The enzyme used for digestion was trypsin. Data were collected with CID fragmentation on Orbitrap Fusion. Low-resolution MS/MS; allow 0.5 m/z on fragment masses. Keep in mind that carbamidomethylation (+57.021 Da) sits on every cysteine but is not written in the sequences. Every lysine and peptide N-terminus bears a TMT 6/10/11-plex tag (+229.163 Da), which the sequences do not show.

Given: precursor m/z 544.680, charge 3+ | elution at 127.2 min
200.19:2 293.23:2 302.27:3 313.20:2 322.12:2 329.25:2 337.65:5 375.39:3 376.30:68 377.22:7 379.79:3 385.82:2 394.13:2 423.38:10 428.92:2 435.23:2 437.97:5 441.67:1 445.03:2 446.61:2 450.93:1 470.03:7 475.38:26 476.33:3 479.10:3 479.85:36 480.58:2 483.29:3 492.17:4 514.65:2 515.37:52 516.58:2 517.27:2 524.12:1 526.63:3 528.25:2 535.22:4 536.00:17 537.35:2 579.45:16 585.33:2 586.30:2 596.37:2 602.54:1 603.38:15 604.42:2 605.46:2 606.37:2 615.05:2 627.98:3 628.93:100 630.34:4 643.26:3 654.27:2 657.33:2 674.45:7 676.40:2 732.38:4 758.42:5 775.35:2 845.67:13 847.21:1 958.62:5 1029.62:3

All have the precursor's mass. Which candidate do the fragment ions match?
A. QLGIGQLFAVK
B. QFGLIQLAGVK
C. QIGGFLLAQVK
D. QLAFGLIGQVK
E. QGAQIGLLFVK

QIGGFLLAQVK, option C. How many b and y ions match? 3 for A, 7 for B, 15 for C, 5 for D and 2 for E.

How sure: 99%
Annotation: y1 = 376.30, y2 = 475.38, y3 = 603.38, y3²⁺ = 302.27, y4 = 674.45, b3 = 528.25, b4 = 585.33, b5 = 732.38, b6 = 845.67, b6²⁺ = 423.38, b7 = 958.62, b7²⁺ = 479.85, b8 = 1029.62, b8²⁺ = 515.37, b9²⁺ = 579.45, b10²⁺ = 628.93, y1 isotope = 377.22, y2 isotope = 476.33, y3 isotope = 604.42